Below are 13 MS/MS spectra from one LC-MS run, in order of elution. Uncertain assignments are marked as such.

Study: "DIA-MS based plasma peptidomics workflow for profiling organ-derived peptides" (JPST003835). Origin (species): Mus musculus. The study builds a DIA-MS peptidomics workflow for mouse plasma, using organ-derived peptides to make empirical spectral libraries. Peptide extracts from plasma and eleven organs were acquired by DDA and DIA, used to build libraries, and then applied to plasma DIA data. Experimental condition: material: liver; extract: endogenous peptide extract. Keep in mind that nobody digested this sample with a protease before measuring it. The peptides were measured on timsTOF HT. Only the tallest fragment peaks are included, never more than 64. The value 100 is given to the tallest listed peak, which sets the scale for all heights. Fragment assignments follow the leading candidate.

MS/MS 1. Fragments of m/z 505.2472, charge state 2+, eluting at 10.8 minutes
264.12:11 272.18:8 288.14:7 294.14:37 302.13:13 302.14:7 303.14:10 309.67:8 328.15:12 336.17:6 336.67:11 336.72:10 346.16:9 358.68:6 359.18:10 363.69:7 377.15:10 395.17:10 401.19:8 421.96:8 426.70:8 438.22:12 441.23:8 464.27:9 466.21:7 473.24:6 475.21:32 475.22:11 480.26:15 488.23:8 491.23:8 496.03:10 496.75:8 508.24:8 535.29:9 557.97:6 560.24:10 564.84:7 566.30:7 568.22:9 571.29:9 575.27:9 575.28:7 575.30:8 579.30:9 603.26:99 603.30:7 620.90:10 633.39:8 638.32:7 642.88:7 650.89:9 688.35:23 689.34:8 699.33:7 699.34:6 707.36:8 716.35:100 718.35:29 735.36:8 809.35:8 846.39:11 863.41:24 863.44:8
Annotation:
| m/z | ion |
|---|---|
| 294.14 | y2 +FQ |
| 535.29 | y4 +QL |
| 401.19 | y6^2 +HE |
| 346.16 | b3 +AHH |
| 475.21 | b4 +E |
| 603.26 | b5 +Q |
| 302.14 | b5^2 |
| 716.35 | b6 +L |
| 358.68 | b6^2 |
| 863.41 | b7 +F |
| 328.15 | b3-H2O |
| 699.33 | b6-NH3 |
| 846.39 | b7-NH3 |
| 575.27 | a5 |
| 688.35 | a6 |
| 395.17 | internal HEQ |
Hits:
#1 AHHEQLFQ | fairly high, 90%
Chemical formula: C45H64N14O13; Cleavages seen: 6 of 7; Species: Mus musculus

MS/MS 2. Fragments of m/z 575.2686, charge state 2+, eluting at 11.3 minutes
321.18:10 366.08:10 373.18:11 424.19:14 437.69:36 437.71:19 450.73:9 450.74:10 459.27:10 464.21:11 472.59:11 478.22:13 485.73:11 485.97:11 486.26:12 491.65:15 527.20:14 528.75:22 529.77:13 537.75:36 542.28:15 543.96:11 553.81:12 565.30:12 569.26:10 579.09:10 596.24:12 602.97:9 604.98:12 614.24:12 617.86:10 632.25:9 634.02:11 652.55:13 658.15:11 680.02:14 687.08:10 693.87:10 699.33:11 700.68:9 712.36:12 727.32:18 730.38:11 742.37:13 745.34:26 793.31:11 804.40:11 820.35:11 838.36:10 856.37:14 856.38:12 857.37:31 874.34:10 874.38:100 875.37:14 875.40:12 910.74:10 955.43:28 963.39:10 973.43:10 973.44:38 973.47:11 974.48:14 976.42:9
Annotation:
| m/z | ion |
|---|---|
| 632.25 | b6 |
| 745.34 | b7 +L |
| 874.38 | b8 +E |
| 437.69 | b8^2 |
| 973.44 | b9 +V |
| 537.75 | b10^2 +T |
| 527.20 | b5-H2O |
| 614.24 | b6-H2O |
| 727.32 | b7-H2O |
| 856.37 | b8-H2O |
| 955.43 | b9-H2O |
| 478.22 | b9-H2O^2 |
| 528.75 | b10-H2O^2 |
Hits:
#1 EDKDGSLEVTG | fairly high, 90%
Chemical formula: C46H76N12O22; Cleavages seen: 5 of 10; Species: Mus musculus

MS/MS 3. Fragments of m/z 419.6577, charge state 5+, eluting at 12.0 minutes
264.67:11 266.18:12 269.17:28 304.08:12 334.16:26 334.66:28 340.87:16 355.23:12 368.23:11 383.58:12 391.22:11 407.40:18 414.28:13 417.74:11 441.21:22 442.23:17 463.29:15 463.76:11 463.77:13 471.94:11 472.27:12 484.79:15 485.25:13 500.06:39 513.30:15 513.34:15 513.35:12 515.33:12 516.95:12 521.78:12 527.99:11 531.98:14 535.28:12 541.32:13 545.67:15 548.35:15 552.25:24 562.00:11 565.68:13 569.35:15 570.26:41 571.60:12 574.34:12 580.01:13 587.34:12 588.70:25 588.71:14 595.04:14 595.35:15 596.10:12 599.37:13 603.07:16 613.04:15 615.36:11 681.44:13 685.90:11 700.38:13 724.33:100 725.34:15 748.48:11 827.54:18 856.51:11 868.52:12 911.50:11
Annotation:
| m/z | ion |
|---|---|
| 827.54 | y7 |
| 414.28 | y7^2 |
| 513.34 | y13^3 |
| 442.23 | b4 |
Hits:
#1 PSEKDRAKKNLVQRLALK | low, 60%

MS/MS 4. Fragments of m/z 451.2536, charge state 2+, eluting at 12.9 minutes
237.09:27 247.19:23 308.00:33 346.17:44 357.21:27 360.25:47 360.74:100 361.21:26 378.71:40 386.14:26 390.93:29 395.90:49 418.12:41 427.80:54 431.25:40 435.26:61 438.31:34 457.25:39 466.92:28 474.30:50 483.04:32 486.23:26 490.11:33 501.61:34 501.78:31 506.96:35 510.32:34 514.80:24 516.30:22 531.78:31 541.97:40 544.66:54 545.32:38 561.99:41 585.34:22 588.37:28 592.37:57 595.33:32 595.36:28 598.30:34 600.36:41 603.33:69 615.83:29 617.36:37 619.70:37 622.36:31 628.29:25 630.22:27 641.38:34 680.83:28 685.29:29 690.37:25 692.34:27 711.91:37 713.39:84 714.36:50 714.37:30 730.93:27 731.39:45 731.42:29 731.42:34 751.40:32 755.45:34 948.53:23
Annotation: none
Hits: no reliable match

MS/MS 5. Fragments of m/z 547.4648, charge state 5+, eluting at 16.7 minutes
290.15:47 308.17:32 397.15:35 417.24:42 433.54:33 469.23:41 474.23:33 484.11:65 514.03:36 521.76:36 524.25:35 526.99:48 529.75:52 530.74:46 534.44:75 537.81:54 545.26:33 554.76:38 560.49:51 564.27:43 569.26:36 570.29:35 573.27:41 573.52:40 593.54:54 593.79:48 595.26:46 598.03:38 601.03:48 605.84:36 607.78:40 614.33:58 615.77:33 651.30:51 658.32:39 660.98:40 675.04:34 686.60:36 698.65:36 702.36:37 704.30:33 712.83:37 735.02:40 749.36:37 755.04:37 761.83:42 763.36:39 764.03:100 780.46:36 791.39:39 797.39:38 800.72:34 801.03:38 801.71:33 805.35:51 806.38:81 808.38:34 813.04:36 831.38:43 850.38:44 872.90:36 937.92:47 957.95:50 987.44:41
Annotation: none
Hits: no reliable match

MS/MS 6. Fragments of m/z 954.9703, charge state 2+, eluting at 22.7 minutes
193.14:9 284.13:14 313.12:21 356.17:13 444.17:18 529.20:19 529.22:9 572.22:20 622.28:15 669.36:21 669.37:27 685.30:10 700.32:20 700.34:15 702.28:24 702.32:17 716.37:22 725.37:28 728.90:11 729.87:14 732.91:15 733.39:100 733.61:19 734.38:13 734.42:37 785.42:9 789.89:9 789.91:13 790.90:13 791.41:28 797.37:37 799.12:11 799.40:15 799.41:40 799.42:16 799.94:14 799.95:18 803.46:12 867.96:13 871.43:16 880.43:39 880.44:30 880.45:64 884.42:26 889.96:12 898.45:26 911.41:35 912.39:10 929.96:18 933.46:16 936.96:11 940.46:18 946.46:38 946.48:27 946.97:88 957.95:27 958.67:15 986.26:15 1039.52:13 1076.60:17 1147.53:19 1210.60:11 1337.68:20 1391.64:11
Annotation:
| m/z | ion |
|---|---|
| 313.12 | y2 +YM |
| 444.17 | y3 +M |
| 572.22 | y4 +Q |
| 700.32 | y5 +K |
| 725.37 | y12^2 |
| 898.45 | y16^2 |
| 797.37 | b8 |
| 911.41 | b9 +N |
| 1039.52 | b10 +K |
| 669.36 | b13^2 +GIK |
| 733.39 | b14^2 +Q |
| 880.44 | b16^2 +MY |
| 716.37 | y12-H2O^2 |
| 284.13 | b3-H2O |
| 529.22 | b6-H2O |
| 789.91 | b15-H2O^2 |
| 871.43 | b16-H2O^2 |
| 946.46 | precursor-NH3^2 |
Hits:
#1 [Acetyl]-ATSASSHLNKGIKQMYM | high, 99%
Chemical formula: C81H133N23O26S2; Cleavages seen: 10 of 16; Species: Mus musculus

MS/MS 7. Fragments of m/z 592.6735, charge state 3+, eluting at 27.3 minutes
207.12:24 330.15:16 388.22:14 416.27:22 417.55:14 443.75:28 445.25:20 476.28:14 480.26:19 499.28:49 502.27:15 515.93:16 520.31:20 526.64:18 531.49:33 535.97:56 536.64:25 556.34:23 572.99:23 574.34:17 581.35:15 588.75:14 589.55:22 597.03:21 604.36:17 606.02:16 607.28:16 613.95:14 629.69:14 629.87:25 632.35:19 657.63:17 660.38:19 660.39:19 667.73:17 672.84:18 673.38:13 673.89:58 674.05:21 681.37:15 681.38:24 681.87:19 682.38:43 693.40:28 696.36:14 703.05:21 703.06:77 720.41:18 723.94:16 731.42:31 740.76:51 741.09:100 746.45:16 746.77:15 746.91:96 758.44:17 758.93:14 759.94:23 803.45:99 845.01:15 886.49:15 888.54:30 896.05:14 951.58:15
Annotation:
| m/z | ion |
|---|---|
| 388.22 | y7^2 |
| 888.54 | y8 +I |
| 682.38 | y12^2 |
| 746.91 | y13^2 +E |
| 803.45 | y14^2 +L |
| 629.87 | b11^2 |
| 758.44 | b14^2 +VTG |
| 673.38 | y12-H2O^2 |
| 673.89 | y12-NH3^2 |
Hits:
#1 GLLELKSM[Oxidation]IEKVTGKN | low, 60%

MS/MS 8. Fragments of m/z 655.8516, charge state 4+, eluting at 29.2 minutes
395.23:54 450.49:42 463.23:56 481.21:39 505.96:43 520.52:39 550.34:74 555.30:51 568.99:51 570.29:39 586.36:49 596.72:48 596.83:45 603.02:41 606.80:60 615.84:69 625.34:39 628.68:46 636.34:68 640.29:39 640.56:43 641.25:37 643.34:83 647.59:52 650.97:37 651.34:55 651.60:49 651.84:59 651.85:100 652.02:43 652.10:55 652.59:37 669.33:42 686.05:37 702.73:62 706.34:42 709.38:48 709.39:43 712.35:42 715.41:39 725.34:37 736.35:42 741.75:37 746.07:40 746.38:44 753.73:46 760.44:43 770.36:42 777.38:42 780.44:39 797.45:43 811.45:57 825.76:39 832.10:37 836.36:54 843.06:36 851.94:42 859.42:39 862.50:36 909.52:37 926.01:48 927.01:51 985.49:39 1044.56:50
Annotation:
| m/z | ion |
|---|---|
| 550.34 | y4 |
| 797.45 | y12^2 |
| 926.01 | y14^2 +EQ |
| 669.33 | b6 |
| 770.36 | b7 +T |
| 777.38 | b13^2 |
| 395.23 | y6-H2O^2 |
| 651.34 | precursor-H2O^4 |
| 651.60 | precursor-NH3^4 |
| 651.85 | precursor-NH3^4+i |
| 652.10 | precursor-NH3^4+2i |
Hits:
#1 [Gln->pyro-Glu]-QQKEATTEQQLRELFEKQKFK | fairly high, 90%
Chemical formula: C116H186N32O37; Cleavages seen: 5 of 20; Species: Mus musculus

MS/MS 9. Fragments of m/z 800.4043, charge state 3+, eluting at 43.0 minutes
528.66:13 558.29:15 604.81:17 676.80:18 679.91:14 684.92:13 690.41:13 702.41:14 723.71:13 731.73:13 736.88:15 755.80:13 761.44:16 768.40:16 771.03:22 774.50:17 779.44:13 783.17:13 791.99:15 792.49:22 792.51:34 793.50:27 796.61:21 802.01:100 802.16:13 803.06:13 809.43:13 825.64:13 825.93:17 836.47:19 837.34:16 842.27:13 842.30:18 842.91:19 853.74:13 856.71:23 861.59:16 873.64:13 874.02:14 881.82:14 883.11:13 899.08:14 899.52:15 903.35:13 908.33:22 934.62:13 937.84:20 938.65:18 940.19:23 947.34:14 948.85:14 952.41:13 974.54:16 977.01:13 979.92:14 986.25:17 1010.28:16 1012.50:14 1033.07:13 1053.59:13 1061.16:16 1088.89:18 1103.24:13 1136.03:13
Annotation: none
Hits: no confident match

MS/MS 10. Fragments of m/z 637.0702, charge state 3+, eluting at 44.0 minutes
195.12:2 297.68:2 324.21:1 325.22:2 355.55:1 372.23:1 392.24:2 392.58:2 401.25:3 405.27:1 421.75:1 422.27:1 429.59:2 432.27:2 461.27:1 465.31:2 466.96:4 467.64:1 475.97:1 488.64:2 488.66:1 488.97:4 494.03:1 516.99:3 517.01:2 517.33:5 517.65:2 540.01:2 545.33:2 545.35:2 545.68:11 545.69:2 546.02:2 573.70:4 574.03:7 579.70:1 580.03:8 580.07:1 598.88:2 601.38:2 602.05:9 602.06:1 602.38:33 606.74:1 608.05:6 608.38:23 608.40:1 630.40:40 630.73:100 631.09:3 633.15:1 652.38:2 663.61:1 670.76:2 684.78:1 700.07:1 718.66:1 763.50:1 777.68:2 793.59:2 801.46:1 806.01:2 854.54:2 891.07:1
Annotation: none
Hits: unknown

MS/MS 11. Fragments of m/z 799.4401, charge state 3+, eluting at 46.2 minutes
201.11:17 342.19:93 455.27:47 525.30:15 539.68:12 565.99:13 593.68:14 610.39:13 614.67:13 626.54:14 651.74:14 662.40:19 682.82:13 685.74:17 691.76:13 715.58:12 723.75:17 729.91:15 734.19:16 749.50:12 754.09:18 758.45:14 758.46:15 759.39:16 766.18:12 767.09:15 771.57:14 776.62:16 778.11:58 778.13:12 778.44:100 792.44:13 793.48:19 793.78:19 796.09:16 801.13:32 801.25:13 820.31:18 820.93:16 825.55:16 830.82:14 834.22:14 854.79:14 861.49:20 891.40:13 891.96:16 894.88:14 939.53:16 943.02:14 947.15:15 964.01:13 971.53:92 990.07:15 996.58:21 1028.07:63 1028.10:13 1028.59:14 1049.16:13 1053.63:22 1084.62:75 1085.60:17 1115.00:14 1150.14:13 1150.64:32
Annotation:
| m/z | ion |
|---|---|
| 758.46 | y6 |
| 996.58 | y8 +TH |
| 861.49 | y14^2 |
| 943.02 | y15^2 +Y |
| 971.53 | y16^2 +G |
| 1028.07 | y17^2 +L |
| 1084.62 | y18^2 +I |
| 1150.14 | y19^2 +M |
| 767.09 | y19^3 |
| 342.19 | b3 +PMI |
| 455.27 | b4 +L |
| 939.53 | y16-CH4SO^2 |
| 201.11 | a2 |
| 778.11 | precursor-CH4SO^3 |
| 793.78 | precursor-NH3^3 |
| 778.44 | precursor-CH4SO^3+i |
| 1150.64 | y19^2+i |
Hits:
#1 PMILGYWNVRGLTHPIRM[Oxidation]LL | fairly high, 90%
Chemical formula: C111H178N30O25S2; Cleavages seen: 8 of 19; Species: Mus musculus

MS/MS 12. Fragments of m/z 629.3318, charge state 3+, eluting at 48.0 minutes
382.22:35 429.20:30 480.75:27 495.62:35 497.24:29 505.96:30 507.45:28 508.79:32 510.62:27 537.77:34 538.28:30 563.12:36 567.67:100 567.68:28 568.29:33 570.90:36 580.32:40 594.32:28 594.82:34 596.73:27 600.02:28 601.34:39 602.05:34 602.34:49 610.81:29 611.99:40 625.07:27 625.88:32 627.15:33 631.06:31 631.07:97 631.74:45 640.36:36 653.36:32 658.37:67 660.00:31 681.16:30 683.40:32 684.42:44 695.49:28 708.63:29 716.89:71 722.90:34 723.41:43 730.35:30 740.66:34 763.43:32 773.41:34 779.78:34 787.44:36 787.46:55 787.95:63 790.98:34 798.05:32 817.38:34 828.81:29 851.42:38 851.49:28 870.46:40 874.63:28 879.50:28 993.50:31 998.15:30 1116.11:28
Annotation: none
Hits: no reliable match

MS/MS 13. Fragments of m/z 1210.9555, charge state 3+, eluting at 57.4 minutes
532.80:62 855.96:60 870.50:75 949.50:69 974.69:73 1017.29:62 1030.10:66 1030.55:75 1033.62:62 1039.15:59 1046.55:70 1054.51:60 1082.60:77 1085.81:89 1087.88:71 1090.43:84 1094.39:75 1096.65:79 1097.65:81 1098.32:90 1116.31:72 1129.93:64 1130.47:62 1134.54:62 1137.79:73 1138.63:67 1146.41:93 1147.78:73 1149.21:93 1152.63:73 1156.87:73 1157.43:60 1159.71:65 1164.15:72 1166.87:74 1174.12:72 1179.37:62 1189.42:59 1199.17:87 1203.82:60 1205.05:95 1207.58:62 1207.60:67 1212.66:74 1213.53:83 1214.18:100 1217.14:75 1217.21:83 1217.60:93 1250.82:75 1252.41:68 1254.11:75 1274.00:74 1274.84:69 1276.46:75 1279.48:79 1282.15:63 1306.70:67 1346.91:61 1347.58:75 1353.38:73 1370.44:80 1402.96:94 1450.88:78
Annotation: none
Hits: unassigned